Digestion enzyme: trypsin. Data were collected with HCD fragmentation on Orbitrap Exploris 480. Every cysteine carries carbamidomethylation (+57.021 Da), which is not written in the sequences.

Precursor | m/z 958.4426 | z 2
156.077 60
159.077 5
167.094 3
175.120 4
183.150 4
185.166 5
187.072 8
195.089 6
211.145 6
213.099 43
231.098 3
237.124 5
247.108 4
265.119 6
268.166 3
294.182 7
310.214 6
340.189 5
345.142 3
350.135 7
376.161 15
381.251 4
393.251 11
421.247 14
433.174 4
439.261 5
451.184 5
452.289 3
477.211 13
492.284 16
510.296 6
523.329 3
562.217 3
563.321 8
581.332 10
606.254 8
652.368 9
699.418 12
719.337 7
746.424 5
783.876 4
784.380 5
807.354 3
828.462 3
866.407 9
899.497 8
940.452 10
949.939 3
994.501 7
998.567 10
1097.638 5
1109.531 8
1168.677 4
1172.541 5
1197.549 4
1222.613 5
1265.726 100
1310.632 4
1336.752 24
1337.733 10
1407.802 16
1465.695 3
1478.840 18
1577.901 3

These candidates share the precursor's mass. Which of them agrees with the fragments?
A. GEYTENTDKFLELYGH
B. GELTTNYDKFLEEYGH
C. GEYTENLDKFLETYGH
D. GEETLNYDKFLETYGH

C

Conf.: 99%
Identified fragments:
156.077 y1+ +H
213.099 y2+ +G
376.161 y3+ +Y
477.211 y4+ +T
606.254 y5+ +E
719.337 y6+ +L
866.407 y7+ +F
994.501 y8+ +K
1109.531 y9+ +D
1222.613 y10+ +L
1465.695 y12+ +EN
783.876 y13++ +T
187.072 b2+ +GE
350.135 b3+ +Y
451.184 b4+ +T
807.354 b7+ +ENL
1197.549 b10+ +DKF
1310.632 b11+ +L
195.089 y2-H2O+
433.174 b4-H2O+
562.217 b5-H2O+
159.077 a2+
345.142 internal TEN
784.380 y13++ 13C